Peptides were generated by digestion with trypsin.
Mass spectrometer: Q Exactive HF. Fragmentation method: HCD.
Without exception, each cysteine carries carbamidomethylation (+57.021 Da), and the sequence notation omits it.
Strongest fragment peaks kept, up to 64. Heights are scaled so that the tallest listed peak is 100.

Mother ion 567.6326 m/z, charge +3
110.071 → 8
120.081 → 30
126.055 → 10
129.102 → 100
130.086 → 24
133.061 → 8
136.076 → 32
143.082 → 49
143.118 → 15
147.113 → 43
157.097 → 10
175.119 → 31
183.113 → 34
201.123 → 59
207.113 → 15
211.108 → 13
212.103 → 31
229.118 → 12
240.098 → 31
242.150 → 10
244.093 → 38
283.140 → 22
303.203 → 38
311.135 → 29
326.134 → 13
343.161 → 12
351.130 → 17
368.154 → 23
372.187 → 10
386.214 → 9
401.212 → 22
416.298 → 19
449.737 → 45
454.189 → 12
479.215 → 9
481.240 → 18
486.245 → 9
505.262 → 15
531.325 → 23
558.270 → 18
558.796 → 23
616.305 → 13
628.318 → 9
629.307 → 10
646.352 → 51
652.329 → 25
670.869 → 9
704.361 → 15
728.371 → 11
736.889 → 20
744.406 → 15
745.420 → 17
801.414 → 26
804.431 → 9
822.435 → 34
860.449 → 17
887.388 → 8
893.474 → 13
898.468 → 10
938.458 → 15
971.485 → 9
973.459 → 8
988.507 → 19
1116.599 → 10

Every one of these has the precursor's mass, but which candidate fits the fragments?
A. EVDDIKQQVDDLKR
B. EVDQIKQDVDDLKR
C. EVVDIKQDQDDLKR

Best fit: B
b and y ions matched to peaks: 7 for A, 10 for B and 6 for C.

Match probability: 99%
Matched peaks: y1 175.119, a2 201.123, b2-H2O 211.108, b2 229.118, b3-H2O 326.134, internal VDQ 343.161, internal KQD 372.187, y3 416.298, b4-H2O 454.189, y8-NH3(2+) 486.245, y4 531.325, y5 646.352, y11-NH3(2+) 670.869, y12-NH3(2+) 728.371, y12(2+) 736.889, y6 745.420, y7 860.449, b8-H2O 938.458, y8-NH3 971.485, y8 988.507, y9 1116.599